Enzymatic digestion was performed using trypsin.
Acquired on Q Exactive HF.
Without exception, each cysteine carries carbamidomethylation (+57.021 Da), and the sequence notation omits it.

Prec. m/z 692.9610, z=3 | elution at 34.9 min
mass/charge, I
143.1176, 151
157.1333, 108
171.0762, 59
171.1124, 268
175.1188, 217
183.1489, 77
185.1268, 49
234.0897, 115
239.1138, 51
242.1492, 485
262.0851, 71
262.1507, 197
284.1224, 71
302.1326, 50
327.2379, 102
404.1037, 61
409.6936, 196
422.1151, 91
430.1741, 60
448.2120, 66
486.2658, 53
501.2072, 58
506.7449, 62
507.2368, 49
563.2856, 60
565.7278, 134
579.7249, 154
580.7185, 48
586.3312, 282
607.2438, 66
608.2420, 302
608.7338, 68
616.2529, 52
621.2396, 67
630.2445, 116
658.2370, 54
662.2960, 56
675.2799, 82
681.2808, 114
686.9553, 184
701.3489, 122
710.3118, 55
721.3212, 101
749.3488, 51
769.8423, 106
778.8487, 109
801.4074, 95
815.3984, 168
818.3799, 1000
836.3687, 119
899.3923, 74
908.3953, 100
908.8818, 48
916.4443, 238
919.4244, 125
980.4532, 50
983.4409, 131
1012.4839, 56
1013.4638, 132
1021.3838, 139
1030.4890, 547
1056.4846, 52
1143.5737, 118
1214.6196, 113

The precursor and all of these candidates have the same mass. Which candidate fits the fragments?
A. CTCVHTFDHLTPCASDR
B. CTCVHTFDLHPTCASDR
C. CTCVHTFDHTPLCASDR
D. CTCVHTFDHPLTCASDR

Option C, CTCVHTFDHTPLCASDR. b and y ion matches: 13 for A, 11 for B, 17 for C and 13 for D.

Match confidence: 99%
Peaks accounted for:
- 175.1188: y1
- 234.0897: a2
- 239.1138: internal HT
- 262.0851: b2
- 404.1037: b3-H2O
- 409.6936: y7++
- 422.1151: b3
- 448.2120: y4
- 501.2072: internal HTFD
- 579.7249: b9++
- 608.2420: y5
- 621.2396: b10-H2O++
- 630.2445: b10++
- 658.2370: b5
- 686.9553: precursor-H2O+++
- 710.3118: y12++
- 721.3212: y6
- 769.8423: y13-H2O++
- 778.8487: y13++
- 818.3799: y7
- 899.3923: y15-H2O++
- 908.3953: y15++
- 919.4244: y8
- 1021.3838: b8
- 1056.4846: y9
Likely also present: AVAINTNDGPAVSR, 2+, precursor 692.86. Ions: b2 171.1124, b3 242.1492, y2 262.1507, y6 586.3312, y8 815.3984, y9 916.4443, y10 1030.4890, y11 1143.5737